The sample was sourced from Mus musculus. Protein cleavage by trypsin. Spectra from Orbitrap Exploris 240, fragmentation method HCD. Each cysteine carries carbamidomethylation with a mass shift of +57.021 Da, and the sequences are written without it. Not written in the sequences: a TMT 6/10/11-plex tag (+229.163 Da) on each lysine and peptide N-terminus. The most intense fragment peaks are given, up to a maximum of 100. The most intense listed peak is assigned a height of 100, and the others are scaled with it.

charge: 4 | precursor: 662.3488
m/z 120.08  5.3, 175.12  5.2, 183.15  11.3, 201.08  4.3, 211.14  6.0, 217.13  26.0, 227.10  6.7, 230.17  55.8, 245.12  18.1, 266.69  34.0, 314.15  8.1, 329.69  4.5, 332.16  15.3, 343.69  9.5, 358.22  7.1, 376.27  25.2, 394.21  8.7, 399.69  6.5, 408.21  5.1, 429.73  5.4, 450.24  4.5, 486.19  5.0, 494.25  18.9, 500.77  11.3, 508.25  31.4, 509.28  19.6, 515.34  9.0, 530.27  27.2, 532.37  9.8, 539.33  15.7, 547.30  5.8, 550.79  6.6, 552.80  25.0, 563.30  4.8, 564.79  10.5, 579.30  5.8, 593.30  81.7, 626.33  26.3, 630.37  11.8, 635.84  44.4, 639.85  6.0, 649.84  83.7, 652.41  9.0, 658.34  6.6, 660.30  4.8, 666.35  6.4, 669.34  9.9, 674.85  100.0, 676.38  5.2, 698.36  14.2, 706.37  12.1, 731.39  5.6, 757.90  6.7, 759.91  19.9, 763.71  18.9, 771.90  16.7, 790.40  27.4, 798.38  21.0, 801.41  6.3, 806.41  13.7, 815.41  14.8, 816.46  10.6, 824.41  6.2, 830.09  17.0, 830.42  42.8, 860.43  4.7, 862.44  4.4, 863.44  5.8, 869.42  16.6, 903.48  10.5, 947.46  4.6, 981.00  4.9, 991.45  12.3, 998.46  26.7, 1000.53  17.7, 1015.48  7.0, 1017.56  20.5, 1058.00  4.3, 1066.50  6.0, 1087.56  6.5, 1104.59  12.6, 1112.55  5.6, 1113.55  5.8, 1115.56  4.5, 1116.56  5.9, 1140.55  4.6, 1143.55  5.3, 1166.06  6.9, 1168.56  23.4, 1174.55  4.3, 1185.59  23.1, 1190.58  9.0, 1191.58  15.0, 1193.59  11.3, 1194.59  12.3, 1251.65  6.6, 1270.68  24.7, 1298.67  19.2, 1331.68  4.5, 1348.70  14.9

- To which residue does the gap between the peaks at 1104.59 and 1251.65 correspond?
  Observed difference: 147.06. Matching residue: phenylalanine (F). Residue mass: 147.07.

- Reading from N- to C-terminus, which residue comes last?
  Lysine, symbol K.

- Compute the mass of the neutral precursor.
  2645.366 Da; that is (m/z − 1.00728) times 4.

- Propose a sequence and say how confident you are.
  QGDREAELGLPFSPLCDRK (prob. 99%)

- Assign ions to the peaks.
  120.08 imm(F); 183.15 LP-CO internal; 201.08 EA internal; 211.14 LP internal; 217.13 PF-CO internal; 230.17 tag ion; 245.12 PF internal; 266.69 y2++; 314.15 PFS-H2O internal; 332.16 PFS internal; 343.69 b4++; 358.22 b1; 376.27 y1; 399.69 b5-NH3++; 408.21 b5++; 450.24 y9+++; 486.19 PLCD internal; 500.77 y6-NH3++; 508.25 b7++; 509.28 y6++; 515.34 y2-NH3; 530.27 b3; 532.37 y2; 552.80 y7++; 564.79 b8++; 593.30 b9++; 626.33 y8++; 630.37 y3-NH3; 649.84 b10++; 666.35 y9-NH3++; 669.34 b4-NH3; 674.85 y9++; 698.36 b11++; 706.37 y16+++; 731.39 y10++; 759.91 y11++; 771.90 b12++; 790.40 y4-NH3; 798.38 b5-NH3; 806.41 b13-H2O++; 815.41 b5; 816.46 y12++; 869.42 b6-NH3; 903.48 y5-NH3; 981.00 y15++; 998.46 b7-NH3; 1000.53 y6-NH3; 1015.48 b7; 1017.56 y6; 1058.00 b17++; 1087.56 y7-NH3; 1104.59 y7; 1116.56 y17++; 1168.56 b9-NH3; 1185.59 b9; 1251.65 y8; 1270.68 a10; 1298.67 b10; 1331.68 y9-NH3; 1348.70 y9